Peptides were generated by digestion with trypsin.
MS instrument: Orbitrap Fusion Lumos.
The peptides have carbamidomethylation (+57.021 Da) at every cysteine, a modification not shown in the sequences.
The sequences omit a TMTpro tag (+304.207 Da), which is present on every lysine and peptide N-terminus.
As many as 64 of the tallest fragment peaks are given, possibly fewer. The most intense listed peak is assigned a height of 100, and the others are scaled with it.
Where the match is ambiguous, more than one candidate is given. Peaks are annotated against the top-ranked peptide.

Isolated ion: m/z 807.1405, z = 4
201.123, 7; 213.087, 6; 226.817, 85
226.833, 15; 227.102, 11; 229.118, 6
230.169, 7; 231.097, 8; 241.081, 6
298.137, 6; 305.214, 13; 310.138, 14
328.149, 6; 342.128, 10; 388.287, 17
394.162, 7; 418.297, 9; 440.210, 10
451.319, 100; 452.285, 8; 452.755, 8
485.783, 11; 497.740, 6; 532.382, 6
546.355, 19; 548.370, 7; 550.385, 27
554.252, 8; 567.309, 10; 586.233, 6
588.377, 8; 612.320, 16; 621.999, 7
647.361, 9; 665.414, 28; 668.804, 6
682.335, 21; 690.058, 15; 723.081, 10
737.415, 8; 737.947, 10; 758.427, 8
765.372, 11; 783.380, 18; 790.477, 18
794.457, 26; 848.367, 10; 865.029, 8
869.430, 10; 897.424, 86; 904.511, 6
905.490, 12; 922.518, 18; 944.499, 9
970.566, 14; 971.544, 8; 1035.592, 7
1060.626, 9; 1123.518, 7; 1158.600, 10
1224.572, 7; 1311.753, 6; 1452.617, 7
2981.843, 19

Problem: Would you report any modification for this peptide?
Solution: No.

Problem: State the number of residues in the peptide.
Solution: Its length is 22 residues.

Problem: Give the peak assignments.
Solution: 201.123 int SI; 213.087 int ET-H2O; 227.102 int PE; 229.118 int VE; 231.097 int ET; 305.214 tag ion; 310.138 int PET-H2O; 328.149 int PET; 394.162 int TEY; 451.319 y1; 452.285 b1; 452.755 y5-H2O++; 550.385 y2; 567.309 b2; 586.233 int PETEE; 665.414 y3; 682.335 b3; 765.372 b4-H2O; 783.380 b4; 794.457 y4; 869.430 a5; 897.424 b5; 904.511 y5-H2O; 905.490 y5-NH3; 922.518 y5; 1035.592 y6; 1123.518 b7; 1224.572 b8

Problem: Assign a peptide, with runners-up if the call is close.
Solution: FDDTNPETEETEYVESIQEDVK - near certain